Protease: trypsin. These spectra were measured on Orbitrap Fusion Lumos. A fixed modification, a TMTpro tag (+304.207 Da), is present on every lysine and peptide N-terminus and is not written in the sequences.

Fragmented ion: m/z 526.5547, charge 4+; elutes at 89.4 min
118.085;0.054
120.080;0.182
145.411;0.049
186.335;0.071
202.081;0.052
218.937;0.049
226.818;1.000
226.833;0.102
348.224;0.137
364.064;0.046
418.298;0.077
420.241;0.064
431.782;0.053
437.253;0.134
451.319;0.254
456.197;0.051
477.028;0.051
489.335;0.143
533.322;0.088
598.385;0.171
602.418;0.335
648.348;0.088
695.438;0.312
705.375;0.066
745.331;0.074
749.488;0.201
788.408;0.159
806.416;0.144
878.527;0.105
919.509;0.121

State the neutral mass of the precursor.
Using (m/z − 1.00728) × 4, the mass is 2102.190 Da.

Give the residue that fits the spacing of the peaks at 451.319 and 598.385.
The peaks are 147.066 apart, matching phenylalanine (F) with residue mass 147.068.

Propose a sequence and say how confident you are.
DLDGTILATGFPFK
Confidence: 99%

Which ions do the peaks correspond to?
  120.080 immonium F
  348.224 y3^2
  420.241 b1
  451.319 y1
  533.322 b2
  598.385 y2
  648.348 b3
  695.438 y3
  705.375 b4
  788.408 b5-H2O
  806.416 b5
  919.509 b6